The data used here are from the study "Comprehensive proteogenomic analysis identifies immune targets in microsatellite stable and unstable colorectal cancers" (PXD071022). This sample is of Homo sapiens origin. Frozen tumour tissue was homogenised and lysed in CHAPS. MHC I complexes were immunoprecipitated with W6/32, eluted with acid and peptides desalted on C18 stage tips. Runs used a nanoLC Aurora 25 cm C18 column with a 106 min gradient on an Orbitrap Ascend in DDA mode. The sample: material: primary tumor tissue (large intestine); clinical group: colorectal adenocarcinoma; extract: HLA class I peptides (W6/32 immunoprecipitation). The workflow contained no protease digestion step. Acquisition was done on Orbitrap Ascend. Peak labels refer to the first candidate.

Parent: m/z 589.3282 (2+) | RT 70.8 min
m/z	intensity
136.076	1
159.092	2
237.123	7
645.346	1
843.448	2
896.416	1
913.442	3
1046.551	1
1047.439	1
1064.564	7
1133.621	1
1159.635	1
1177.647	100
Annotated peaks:
136.076  immonium Y
159.092  immonium W
645.346  b5-NH3+
843.448  b7-NH3+
1046.551  b8+
1177.647  precursor+
Putative peptide: YRRSVPTWL
Estimated confidence: 0.60
Close rivals: none
Observed mass: 1176.642 Da